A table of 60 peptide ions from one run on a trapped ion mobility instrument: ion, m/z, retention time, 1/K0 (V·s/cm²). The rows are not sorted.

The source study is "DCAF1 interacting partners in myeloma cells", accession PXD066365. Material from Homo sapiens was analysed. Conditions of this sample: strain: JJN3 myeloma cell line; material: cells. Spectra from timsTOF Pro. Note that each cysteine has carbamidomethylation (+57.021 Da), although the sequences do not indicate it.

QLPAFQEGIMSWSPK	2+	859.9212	97.6	1.067
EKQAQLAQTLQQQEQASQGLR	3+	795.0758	63.7	0.903
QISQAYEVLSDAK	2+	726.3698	69.0	0.976
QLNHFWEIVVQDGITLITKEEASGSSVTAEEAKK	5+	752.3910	112.4	0.980
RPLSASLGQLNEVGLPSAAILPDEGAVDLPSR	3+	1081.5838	102.3	1.064
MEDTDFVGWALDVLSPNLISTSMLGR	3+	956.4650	118.9	1.029
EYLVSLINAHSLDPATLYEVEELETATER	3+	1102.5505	110.8	1.126
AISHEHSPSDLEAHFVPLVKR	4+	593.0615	63.2	0.846
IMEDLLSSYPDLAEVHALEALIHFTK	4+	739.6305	114.1	0.959
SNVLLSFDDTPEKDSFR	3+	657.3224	84.8	0.906
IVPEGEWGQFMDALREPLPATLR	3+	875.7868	108.7	0.976
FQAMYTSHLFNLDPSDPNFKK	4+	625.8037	88.5	0.885
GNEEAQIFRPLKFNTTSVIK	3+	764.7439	84.0	0.931
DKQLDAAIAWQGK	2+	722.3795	62.7	0.963
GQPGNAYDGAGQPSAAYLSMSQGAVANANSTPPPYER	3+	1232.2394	87.4	1.087
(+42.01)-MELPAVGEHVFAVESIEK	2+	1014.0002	104.7	1.260
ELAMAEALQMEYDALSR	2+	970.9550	110.3	1.156
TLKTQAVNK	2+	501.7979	39.2	0.818
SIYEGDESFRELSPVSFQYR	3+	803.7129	92.4	0.911
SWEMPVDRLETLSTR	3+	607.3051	88.2	0.815
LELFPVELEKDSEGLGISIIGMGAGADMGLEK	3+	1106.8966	114.4	1.089
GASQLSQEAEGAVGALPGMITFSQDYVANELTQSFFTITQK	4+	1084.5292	118.9	1.274
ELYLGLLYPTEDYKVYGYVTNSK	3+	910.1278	104.0	1.069
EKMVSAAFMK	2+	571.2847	48.6	0.871
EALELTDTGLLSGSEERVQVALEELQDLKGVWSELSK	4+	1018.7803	118.1	0.998
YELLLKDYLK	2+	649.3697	85.4	0.967
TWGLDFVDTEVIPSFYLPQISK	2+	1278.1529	116.2	1.327
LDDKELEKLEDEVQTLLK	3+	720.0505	109.1	0.898
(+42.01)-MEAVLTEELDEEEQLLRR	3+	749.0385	114.8	0.965
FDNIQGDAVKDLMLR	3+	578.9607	86.5	0.793
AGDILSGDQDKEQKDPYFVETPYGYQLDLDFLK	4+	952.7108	106.6	1.131
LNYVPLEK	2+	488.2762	57.5	0.855
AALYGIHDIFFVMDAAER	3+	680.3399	106.1	0.929
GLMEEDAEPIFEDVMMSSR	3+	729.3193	106.8	0.879
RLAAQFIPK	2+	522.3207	48.8	0.862
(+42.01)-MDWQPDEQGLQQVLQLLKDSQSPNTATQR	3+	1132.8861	115.8	1.172
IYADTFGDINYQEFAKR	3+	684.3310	87.1	0.923
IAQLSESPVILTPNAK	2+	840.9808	78.2	1.057
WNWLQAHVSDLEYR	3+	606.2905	91.4	0.820
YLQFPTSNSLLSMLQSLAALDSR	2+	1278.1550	118.8	1.346
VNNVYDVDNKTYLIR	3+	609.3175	67.7	0.848
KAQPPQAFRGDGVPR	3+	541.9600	39.2	0.825
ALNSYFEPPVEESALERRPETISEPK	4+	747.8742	84.2	0.965
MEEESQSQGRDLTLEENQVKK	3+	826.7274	46.2	1.017
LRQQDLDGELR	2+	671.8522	46.5	0.955
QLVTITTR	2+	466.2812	48.5	0.798
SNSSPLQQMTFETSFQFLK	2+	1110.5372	106.6	1.205
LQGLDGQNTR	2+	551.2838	37.4	0.848
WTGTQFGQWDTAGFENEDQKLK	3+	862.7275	88.6	1.031
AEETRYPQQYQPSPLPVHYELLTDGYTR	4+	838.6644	88.4	0.881
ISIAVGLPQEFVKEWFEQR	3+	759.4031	111.0	0.945
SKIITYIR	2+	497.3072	43.8	0.838
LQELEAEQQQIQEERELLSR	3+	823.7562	87.7	0.981
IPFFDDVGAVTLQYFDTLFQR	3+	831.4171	119.0	1.056
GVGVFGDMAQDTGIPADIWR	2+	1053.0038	106.6	1.190
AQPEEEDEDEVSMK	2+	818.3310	46.0	0.995
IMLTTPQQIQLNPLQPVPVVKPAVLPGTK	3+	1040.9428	101.5	1.068
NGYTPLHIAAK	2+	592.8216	46.8	0.899
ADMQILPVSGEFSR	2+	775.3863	88.2	1.000
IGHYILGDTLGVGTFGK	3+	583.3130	88.2	0.821